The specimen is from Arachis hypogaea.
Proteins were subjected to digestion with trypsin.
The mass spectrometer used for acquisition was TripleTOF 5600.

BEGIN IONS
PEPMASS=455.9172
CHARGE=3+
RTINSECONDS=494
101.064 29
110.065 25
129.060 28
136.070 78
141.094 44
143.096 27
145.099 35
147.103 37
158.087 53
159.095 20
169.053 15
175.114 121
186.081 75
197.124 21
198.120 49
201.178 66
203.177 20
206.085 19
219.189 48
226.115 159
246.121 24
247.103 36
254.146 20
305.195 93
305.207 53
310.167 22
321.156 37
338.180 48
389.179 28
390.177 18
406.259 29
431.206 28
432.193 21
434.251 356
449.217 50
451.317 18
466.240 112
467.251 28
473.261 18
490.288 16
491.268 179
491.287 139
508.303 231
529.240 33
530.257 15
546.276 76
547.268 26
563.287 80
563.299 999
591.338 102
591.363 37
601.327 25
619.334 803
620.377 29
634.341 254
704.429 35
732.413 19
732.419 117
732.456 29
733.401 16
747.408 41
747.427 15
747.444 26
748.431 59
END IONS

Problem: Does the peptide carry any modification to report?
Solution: Yes, the peptide bears an iTRAQ 8-plex tag on the N-terminus.

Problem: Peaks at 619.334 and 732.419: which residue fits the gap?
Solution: The two peaks differ by 113.085; this matches leucine or isoleucine (L/I), residue mass 113.084.

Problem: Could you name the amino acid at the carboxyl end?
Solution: R = arginine.

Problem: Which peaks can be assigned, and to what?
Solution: 563.299 is y4+; 619.334 is b3+; 434.251 is b1+; 634.341 is y5+; 491.268 is b2+; 732.419 is b4+; 466.240 is y3+; 591.338 is a3+; 546.276 is y4-NH3+; 449.217 is y3-NH3+; 338.180 is y2+; 747.408 is y6+; 321.156 is y2-NH3+; 406.259 is a1+; 389.179 is int PQY; 601.327 is b3-H2O+; 473.261 is b2-H2O+

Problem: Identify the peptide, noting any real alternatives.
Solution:
* [iTRAQ8plex]-EGQLAPQYR (0.99)